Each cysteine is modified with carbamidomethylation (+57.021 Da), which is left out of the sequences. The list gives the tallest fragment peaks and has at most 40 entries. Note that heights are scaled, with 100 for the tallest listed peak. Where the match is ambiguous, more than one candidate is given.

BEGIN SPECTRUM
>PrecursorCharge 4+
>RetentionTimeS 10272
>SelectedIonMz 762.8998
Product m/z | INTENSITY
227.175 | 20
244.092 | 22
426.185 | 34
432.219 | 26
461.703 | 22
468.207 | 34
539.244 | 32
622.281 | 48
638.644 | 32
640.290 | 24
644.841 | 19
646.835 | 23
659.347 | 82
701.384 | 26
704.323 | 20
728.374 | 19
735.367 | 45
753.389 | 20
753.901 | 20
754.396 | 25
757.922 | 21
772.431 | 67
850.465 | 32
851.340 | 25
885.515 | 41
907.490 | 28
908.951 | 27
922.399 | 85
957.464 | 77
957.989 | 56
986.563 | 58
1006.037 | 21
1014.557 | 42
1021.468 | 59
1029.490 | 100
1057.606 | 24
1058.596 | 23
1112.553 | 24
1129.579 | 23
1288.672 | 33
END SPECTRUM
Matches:
1. KAM[Oxidation]LEDM[Oxidation]AVLTNGQLITEDAGLKLENAK 0.90
PTMs: oxidation on M3 and oxidation on M7 | Formula: C129H222N34O46S2 | Calculated monoisotopic mass: 3047.5519 Da | Precursor error: +6.0 ppm | Share of listed intensity explained: 37% | Bond coverage: 9 of 27 | Precursor neutral mass: 3047.570 Da | Order taken from the database: K1-D6, L10-T11, G13-Q14, T17-K28
Annotation: 244.092 (int(DAG)), 426.185 (b_7^2), 461.703 (b_8^2), 644.841 (y_12^2), 701.384 (y_13^2), 704.323 (b_6), 757.922 (y_14^2), 850.465 (y_16^2), 907.490 (y_17^2), 922.399 (b_8), 957.464 (b_9-64), 1006.037 (y_19-17^2), 1014.557 (y_19^2), 1021.468 (b_9), 1288.672 (y_12)

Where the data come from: The study examines how naturally resistant marine Synechococcus cyanobacteria resist infection by specialist and generalist cyanophages, and whether resistance acts outside the cell (blocking entry) or inside it (arrest during infection). Proteomics was run on cyanobacterial cultures infected with cyanophages, plus an uninfected culture. Conditions of this sample: organism: Synechococcus; treatment: cyanophage infection. The proteins had been digested by trypsin. Run on Q Exactive, fragmented with HCD.